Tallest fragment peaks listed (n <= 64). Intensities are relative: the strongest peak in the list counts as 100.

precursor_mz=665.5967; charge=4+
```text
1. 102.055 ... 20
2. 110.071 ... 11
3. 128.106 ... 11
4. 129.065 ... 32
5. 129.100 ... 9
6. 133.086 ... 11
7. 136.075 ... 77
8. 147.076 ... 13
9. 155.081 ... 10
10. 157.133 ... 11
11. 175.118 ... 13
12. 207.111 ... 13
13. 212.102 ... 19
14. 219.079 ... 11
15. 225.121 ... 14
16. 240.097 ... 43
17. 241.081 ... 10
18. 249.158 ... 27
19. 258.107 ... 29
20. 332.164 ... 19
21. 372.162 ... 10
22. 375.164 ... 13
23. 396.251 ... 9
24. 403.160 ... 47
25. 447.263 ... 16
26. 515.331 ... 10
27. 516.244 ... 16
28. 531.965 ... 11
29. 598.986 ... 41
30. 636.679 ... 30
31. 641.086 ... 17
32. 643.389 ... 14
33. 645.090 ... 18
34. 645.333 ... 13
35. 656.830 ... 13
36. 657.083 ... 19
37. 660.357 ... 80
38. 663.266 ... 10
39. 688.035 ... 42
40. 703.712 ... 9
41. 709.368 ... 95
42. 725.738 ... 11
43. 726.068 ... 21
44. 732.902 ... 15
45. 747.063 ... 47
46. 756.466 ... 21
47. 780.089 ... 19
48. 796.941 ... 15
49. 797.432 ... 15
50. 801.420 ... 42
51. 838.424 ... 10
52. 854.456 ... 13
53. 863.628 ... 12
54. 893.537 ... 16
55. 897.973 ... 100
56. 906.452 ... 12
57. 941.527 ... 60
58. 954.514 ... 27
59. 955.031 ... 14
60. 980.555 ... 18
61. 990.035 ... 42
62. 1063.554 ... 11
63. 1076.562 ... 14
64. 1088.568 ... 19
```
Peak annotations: 102.055 = a1; 110.071 = imm H; 136.075 = imm Y; 175.118 = y1; 219.079 = internal-M(ox)A; 240.097 = b2-H2O; 241.081 = b2-NH3; 258.107 = b2; 332.164 = internal-LM(ox)A; 403.160 = b3-H2O; 447.263 = y7++; 515.331 = y4; 516.244 = b4-H2O; 598.986 = y15+++; 636.679 = y16+++; 643.389 = y5; 660.357 = y17+++; 709.368 = y18+++; 732.902 = y12++; 747.063 = y19+++; 756.466 = y6; 796.941 = y13++; 801.420 = y20+++; 854.456 = y14++; 893.537 = y7; 897.973 = y15++; 954.514 = y16++; 980.555 = y8; 990.035 = y17++; 1063.554 = y18++
Candidates, best first:
#1 EQYLM(ox)AISDKDQQLSHLQNLIR (probable, 90%)
Mods: oxidation on M5 | Elemental formula: C114H187N33O38S | Theoretical neutral mass: 2658.3436 Da | Matched intensity: 63% | Bonds covered: 15 of 21 | Protein: Golgin subfamily B member 1 (GOLGB1, Q14789) | Location: 2968-2989 | Order not shown by the fragments: E1-Q2, D11-L14, N19-I21

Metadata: Sampled organism(s): Homo sapiens. For digestion, trypsin was used. The fragments were produced by HCD.